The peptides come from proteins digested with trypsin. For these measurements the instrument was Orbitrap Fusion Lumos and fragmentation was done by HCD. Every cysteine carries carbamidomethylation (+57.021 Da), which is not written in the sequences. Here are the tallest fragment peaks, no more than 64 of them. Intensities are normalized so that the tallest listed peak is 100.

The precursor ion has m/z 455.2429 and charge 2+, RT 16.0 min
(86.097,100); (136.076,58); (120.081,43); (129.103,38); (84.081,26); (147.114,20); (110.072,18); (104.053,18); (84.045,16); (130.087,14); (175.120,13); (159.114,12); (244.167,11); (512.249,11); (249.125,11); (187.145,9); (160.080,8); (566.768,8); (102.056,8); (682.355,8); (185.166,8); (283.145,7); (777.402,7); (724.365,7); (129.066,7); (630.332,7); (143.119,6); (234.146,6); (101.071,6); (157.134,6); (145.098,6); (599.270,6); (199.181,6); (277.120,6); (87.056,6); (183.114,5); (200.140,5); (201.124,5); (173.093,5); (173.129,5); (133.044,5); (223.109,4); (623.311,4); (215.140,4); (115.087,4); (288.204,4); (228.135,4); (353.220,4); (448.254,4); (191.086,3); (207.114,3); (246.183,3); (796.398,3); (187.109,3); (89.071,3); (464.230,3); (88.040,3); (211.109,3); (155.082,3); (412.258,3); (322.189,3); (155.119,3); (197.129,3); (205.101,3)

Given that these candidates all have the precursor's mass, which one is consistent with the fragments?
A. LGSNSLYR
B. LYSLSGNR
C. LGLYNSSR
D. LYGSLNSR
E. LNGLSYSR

E, LNGLSYSR. The matched b and y ions number 2 for A, 2 for B, 2 for C, 2 for D and 5 for E.

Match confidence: strong
Labelled peaks:
* 86.097 = imm L/I
* 87.056 = imm N
* 136.076 = imm Y
* 175.120 = y1
* 200.140 = a2
* 211.109 = b2-NH3
* 228.135 = b2
* 512.249 = y4
* 630.332 = b6-H2O
* 682.355 = y6
* 796.398 = y7